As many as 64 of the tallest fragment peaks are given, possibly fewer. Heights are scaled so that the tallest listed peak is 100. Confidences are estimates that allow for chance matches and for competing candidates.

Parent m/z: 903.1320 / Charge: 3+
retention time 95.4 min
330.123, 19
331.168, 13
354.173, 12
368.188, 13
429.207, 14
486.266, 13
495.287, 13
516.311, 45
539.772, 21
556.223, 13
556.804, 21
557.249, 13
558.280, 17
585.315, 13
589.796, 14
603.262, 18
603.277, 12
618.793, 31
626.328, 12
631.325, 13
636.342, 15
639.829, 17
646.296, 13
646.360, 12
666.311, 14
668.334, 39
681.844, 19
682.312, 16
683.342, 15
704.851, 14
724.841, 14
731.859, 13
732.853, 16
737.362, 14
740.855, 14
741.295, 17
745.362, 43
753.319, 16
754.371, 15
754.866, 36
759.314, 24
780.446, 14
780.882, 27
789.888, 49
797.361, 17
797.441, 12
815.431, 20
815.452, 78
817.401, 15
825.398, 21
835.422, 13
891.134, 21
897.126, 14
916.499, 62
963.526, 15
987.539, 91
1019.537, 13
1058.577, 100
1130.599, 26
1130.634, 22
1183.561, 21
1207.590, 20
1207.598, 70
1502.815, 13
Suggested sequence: C[+57.0215]IAITC[+57.0215]LILAAKSNEEDDMILSVK
Est. probability: 60%
Next best: none of these, probability 40%
Observed mass: 2706.374 Da
Annotation:
330.123, 19 n/a
331.168, 13 n/a
354.173, 12 n/a
368.188, 13 n/a
429.207, 14 n/a
486.266, 13 n/a
495.287, 13 n/a
516.311, 45 n/a
539.772, 21 n/a
556.223, 13 n/a
556.804, 21 n/a
557.249, 13 n/a
558.280, 17 n/a
585.315, 13 n/a
589.796, 14 y10²⁺
603.262, 18 n/a
603.277, 12 n/a
618.793, 31 n/a
626.328, 12 n/a
631.325, 13 n/a
636.342, 15 n/a
639.829, 17 n/a
646.296, 13 n/a
646.360, 12 n/a
666.311, 14 n/a
668.334, 39 n/a
681.844, 19 n/a
682.312, 16 n/a
683.342, 15 n/a
704.851, 14 n/a
724.841, 14 n/a
731.859, 13 n/a
732.853, 16 n/a
737.362, 14 n/a
740.855, 14 n/a
741.295, 17 n/a
745.362, 43 y13-H2O²⁺
753.319, 16 n/a
754.371, 15 y13²⁺
754.866, 36 n/a
759.314, 24 n/a
780.446, 14 n/a
780.882, 27 y14-H2O²⁺
789.888, 49 y14²⁺
797.361, 17 n/a
797.441, 12 n/a
815.431, 20 n/a
815.452, 78 n/a
817.401, 15 n/a
825.398, 21 y15²⁺
835.422, 13 n/a
891.134, 21 n/a
897.126, 14 precursor-H2O³⁺
916.499, 62 n/a
963.526, 15 n/a
987.539, 91 n/a
1019.537, 13 n/a
1058.577, 100 b9
1130.599, 26 n/a
1130.634, 22 n/a
1183.561, 21 n/a
1207.590, 20 n/a
1207.598, 70 n/a
1502.815, 13 n/a

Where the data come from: The enzyme used for digestion was trypsin. The experiment used timsTOF Pro as its mass spectrometer.